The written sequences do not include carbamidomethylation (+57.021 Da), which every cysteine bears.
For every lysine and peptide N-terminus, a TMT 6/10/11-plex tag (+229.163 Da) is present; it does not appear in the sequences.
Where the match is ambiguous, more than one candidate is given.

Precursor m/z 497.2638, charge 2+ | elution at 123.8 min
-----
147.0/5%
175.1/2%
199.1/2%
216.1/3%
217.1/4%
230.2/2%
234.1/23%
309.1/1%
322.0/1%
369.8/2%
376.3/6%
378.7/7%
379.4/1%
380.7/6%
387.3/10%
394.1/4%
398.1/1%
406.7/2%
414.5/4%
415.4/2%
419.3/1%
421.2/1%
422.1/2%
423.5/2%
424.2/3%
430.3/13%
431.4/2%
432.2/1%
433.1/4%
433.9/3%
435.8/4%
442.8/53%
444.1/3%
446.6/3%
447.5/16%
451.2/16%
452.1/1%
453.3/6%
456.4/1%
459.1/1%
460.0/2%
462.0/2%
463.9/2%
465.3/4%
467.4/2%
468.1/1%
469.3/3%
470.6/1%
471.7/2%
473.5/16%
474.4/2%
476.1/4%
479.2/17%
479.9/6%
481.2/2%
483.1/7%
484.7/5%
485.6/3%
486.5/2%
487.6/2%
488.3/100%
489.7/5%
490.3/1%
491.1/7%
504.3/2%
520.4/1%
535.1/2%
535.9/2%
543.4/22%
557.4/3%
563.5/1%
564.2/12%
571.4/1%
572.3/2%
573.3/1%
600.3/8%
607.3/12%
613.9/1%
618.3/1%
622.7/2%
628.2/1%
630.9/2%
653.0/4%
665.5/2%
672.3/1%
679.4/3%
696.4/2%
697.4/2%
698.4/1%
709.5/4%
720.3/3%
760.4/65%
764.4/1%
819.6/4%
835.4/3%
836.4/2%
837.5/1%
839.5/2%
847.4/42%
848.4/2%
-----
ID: SILGCSQ (0.95)
PTMs: only the fixed ones | Formula: C38[13C]4H73N10[15N]O14S | Mass error: -3.3 ppm | Matched intensity: 51% | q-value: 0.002 | Protein: Hemopexin (Hpx, P20059) | Taxon: Rattus norvegicus | Neutral mass: 992.513 Da
Identified fragments: y_1 = 147.0, y_2-H2O = 216.1, y_2-NH3 = 217.1, y_2 = 234.1, y_3 = 394.1, b_2 = 430.3, b_2 iso1 = 431.4, y_4-H2O = 433.1, y_4 = 451.2, y_4 iso1 = 452.1, p-H2O²⁺ = 488.3, b_3 = 543.4, y_5 = 564.2, b_4 = 600.3, b_5 = 760.4, b_6 = 847.4, b_6 iso1 = 848.4

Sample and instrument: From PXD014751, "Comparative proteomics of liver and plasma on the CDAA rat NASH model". The sample originates from Rattus norvegicus. The sample: strain: Han Wistar (RjHan:WI); time: 12 weeks on diet; diet: CDAA and CSAA animals mixed in one TMT plex. Enzyme used for proteolysis: trypsin. Instrument and fragmentation method: Orbitrap Fusion Lumos, CID. Fragment masses are of low resolution, good to about 0.5 m/z.